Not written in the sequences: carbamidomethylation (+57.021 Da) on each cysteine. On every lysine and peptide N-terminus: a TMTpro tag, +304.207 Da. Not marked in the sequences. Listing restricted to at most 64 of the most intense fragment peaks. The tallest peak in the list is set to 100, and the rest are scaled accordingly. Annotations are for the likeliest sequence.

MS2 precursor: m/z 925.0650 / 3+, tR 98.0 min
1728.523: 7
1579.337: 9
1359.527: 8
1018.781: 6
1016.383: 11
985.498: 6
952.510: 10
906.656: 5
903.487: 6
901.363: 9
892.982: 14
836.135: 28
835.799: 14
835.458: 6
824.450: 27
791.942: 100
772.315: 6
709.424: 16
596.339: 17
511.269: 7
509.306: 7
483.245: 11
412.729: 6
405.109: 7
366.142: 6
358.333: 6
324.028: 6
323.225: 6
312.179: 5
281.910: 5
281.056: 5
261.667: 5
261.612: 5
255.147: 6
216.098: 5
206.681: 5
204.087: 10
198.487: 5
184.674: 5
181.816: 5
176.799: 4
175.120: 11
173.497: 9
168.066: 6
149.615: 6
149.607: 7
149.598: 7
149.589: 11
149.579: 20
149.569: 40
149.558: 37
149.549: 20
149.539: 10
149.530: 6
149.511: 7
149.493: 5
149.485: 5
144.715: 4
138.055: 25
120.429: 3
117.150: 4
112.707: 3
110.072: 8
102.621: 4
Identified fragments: y1 +R (175.12) | y2 +H (312.18) | y4 +GN (483.25) | y6 +CE (772.32) | y7 +E (901.36) | y8 +D (1016.38) | y11 +EDV (1359.53) | b2 +GF (509.31) | b3 +S (596.34) | b4 +L (709.42) | b5 +D (824.45) | b6 +Q (952.51) | int. SGA (216.10) | int. CED (405.11) | imm(H) (110.07)
Sequence: GFSLDQSGASCEDVDECEGNHR, probability 99%
Elemental formula: C104[13C]7H170N32[15N]2O45S2 | Calculated mass: 2772.1676 Da | Mass error: +2.0 ppm | Intensity explained: 23% | Protein's organism: Mus musculus | Order taken from the database: G1-F2, S7-C11, E12-V14, C17-E18, G19-N20

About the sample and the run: Organism of origin: Mus musculus. Proteolysis: trypsin. Fragmentation: HCD; instrument: Orbitrap Fusion.